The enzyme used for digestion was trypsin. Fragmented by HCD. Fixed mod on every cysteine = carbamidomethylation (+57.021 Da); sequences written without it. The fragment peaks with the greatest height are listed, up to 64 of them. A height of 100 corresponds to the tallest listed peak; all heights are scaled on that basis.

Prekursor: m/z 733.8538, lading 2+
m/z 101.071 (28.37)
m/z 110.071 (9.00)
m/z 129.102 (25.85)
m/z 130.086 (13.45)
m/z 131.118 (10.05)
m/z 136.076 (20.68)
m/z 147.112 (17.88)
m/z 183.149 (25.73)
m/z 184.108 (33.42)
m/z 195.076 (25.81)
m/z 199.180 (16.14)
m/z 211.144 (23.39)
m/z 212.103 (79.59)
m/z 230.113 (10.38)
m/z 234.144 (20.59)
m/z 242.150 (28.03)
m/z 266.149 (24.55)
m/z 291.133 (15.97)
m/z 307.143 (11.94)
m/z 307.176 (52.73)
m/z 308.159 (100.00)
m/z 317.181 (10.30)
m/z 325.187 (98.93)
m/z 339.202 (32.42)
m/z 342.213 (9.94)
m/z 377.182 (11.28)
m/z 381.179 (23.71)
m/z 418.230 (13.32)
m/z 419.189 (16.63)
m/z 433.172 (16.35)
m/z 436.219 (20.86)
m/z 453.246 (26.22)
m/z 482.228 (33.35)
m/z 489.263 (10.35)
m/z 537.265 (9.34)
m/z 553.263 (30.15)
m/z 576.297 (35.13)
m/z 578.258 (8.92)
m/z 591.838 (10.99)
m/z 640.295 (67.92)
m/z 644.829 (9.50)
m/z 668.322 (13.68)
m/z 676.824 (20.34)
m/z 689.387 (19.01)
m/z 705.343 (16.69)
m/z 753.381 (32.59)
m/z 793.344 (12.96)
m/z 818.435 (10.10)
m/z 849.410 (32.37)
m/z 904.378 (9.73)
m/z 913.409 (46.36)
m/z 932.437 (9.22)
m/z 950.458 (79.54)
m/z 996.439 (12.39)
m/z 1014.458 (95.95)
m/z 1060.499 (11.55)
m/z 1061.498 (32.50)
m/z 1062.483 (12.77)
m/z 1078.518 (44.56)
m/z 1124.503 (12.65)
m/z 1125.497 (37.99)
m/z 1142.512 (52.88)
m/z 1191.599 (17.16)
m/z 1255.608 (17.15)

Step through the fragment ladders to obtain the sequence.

The precursor appears at m/z 733.8538 with charge 2+; its neutral mass is 1465.693 Da.

Reading from the C-terminal end, the y series starts at water plus a proton (19.018):
y1 147.112: +128.094 = K
y2 234.144: +87.032 = S
y3 381.179: +147.035 = M(+15.99)
y4 482.228: +101.049 = T
y5 553.263: +71.035 = A
y6 640.295: +87.032 = S
y7 753.381: +113.086 = L/I
y8 913.409: +160.028 = C(+57.02)
y9 1014.458: +101.049 = T
y10 1142.512: +128.054 = Q
y11 1255.608: +113.096 = L/I
From the end of the y ladder to the whole peptide (MH+): 211.09 = a gap that may be N + P (this step gives no order)

In the b series, reading runs from the N-terminus and begins at a proton (1.007):
b2 212.103: +211.096 = a gap that may be N + P (this step gives no order)
b3 325.187: +113.084 = L/I
b4 453.246: +128.059 = Q

Reading, N- to C-terminus: [gap 211.096]LQTCLSATM[+15.9949]SK (unresolved stretches are given as masses). L stands for leucine or isoleucine, which have the same mass.

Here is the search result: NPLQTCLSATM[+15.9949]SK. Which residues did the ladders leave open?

211.096 = NP (calculated 211.096)
The whole peptide comes to 1465.691 Da, against 1465.693 measured.

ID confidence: high, 99%
Ion assignments: 308.159 [b3-NH3], 325.187 [b3], 1014.458 [y9], 212.103 [b2], 950.458 [y9-CH4SO], 640.295 [y6], 1142.512 [y10], 307.176 [b3-H2O], 913.409 [y8], 1078.518 [y10-CH4SO], 1125.497 [y10-NH3], 576.297 [y6-CH4SO], 184.108 [a2], 482.228 [y4], 753.381 [y7], 339.202 [internal PLQ], 849.410 [y8-CH4SO], 553.263 [y5], 101.071 [imm Q], 242.150 [internal LQ], 453.246 [b4], 129.102 [y1-H2O], 195.076 [b2-NH3], 183.149 [internal PL-CO], 381.179 [y3], 211.144 [internal PL], 436.219 [b4-NH3], 234.144 [y2], 676.824 [y12 2+], 147.112 [y1], 1191.599 [y11-CH4SO], 1255.608 [y11], 668.322 [y12-NH3 2+], 130.086 [y1-NH3], 418.230 [y4-CH4SO], 1124.503 [y10-H2O], 996.439 [y9-H2O], 230.113 [internal QT], 489.263 [y5-CH4SO], 317.181 [y3-CH4SO], 644.829 [y12-CH4SO 2+], 537.265 [b5-NH3]